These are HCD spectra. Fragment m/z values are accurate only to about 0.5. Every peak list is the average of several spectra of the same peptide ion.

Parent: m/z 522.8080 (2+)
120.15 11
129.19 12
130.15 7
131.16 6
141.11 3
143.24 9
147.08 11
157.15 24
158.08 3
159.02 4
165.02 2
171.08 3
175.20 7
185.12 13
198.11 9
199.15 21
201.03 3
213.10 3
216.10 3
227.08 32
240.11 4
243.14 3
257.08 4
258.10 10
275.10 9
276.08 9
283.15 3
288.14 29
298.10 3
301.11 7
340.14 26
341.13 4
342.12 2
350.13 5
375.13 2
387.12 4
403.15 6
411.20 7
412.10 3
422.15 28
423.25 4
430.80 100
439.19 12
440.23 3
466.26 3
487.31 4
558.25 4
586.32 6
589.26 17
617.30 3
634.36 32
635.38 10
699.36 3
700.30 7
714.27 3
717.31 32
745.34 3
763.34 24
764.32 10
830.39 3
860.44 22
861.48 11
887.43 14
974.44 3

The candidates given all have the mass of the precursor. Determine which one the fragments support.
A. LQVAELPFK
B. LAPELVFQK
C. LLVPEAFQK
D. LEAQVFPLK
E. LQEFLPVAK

LAPELVFQK, labeled B.

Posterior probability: 0.99
Ion assignments: y1+ = 147.08; y2+ = 275.10; y3+ = 422.15; y5+ = 634.36; y6+ = 763.34; y7+ = 860.44; y7++ = 430.80; y8++ = 466.26; b2+ = 185.12; b4+ = 411.20; y2-H2O+ = 257.08; y2-NH3+ = 258.10; y5-NH3+ = 617.30; y6-H2O+ = 745.34; a2+ = 157.15; imm. F = 120.15; b4+ isotope = 412.10; y3+ isotope = 423.25; y5+ isotope = 635.38; y6+ isotope = 764.32; y7+ isotope = 861.48